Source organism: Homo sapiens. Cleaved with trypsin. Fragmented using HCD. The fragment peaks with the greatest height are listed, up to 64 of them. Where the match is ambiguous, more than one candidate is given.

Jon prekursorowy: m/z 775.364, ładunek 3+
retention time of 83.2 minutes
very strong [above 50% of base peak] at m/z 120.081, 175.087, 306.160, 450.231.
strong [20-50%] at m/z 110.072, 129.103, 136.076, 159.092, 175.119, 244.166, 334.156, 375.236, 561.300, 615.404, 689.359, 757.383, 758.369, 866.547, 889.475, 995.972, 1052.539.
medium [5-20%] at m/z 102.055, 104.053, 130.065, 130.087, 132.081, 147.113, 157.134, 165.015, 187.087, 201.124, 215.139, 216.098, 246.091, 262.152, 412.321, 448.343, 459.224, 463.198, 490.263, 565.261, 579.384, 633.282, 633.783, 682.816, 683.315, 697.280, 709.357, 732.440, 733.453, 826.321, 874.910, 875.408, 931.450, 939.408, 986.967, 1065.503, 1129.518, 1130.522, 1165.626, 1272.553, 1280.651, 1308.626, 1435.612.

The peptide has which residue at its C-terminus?
Arginine (R)

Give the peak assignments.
{"y1 +R": 175.12, "y2 +S": 262.15, "y3 +L": 375.24, "y4 +D": 490.26, "y5 +A": 561.30, "y6 +Q": 689.36, "y8 +IS": 889.48, "y9 +Y": 1052.54, "y10 +L": 1165.63, "y11 +D": 1280.65, "y12^2 +H": 709.36, "y15^2 +DTD": 874.91, "y16^2 +L": 931.45, "y17^2 +E": 995.97, "b2 +FW": 334.16, "b3 +E": 463.20, "b10": 1272.55, "b11 +Y": 1435.61, "y17-H2O^2": 986.97, "a2": 306.16, "int. IS": 201.12, "int. SQ": 216.10, "Imm-E": 102.06, "Imm-H": 110.07, "Imm-F": 120.08, "Imm-Y": 136.08, "Imm-W": 159.09, "y15^2 iso1": 875.41}

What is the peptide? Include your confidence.
FWELDTDHDLYISQADLSR
Confidence: 0.99

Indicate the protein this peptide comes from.
Serine/threonine-protein phosphatase 2A regulatory subunit B'' subunit alpha (PPP2R3A, Q06190), residues 907 to 925.

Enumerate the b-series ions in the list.
b2, b3, b10 and b11.

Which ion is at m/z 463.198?
m/z 463.198 corresponds to b3, i.e. the first 3 residues (FWE), charge 1+.